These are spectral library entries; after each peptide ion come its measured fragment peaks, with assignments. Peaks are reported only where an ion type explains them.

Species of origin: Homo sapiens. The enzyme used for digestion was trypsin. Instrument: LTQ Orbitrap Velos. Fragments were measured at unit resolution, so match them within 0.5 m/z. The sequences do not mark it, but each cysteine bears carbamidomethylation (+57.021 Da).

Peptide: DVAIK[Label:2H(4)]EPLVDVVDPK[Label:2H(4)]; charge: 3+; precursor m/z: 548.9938
715.8  100 "y13++"
531.3  45 "b5"
484.3  37 "y9-H2O++"
676.3  23 "y6"
660.3  18 "b6"
592.4  12 "b11++"
870.6  12 "b8"
286.0  12 "b3"
215.1  10 "b2"
Posterior probability: 0.99

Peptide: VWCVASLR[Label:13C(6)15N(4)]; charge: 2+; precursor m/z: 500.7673
492.1  100 "precursor-H2O++"
715.4  18 "y6"
286.1  6 "b2"
716.4  6 "y6 iso1"
555.3  5 "y5"
456.3  5 "y4"
446.2  4 "b3"
298.2  4 "y2"
185.1  3 "y1"
556.4  2 "y5 iso1"
258.2  2 "a2"
385.3  2 "y3"
Posterior probability: 0.99